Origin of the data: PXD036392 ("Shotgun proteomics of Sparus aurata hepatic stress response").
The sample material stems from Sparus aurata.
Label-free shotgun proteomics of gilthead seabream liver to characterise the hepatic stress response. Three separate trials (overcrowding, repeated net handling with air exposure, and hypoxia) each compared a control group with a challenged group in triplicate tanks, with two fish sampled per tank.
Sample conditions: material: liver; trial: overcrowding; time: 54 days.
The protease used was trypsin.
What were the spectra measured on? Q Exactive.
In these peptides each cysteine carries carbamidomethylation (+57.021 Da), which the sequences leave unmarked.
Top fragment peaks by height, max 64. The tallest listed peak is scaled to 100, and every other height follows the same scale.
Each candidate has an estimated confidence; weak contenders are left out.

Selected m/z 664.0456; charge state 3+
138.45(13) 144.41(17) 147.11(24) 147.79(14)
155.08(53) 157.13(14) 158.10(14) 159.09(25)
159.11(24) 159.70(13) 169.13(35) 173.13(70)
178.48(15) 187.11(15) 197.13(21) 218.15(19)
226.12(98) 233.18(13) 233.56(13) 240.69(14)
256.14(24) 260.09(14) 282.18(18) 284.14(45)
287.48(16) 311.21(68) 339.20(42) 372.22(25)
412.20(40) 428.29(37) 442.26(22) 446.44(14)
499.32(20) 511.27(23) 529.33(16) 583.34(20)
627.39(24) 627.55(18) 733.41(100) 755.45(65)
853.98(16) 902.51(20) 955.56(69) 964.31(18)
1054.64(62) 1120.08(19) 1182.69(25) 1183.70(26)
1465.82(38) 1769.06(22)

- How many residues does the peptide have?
  It contains 18 residues.

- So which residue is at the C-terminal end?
  That is lysine (K).

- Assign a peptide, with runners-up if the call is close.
  VSPGAIPWQVSIQVRPQK
Probability correct: 99%

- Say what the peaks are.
  147.11,y1
159.09,imm(W)
159.11,a2
187.11,b2
226.12,internal-PGA
282.18,internal-AIP
339.20,internal-PGAI
372.22,y3
412.20,internal-PWQ
511.27,internal-PWQV
583.34,y10-NH3²⁺
627.39,y5
733.41,y12²⁺
755.45,y6
853.98,y15²⁺
902.51,y16²⁺
955.56,y8
1054.64,y9
1182.69,y10
1183.70,y10 M+1
1465.82,y12

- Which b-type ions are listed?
  b2.

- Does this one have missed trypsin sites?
  No missed cleavages.

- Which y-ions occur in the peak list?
  y1, y3, y5, y6, y8, y9, y10, y12, y15 and y16.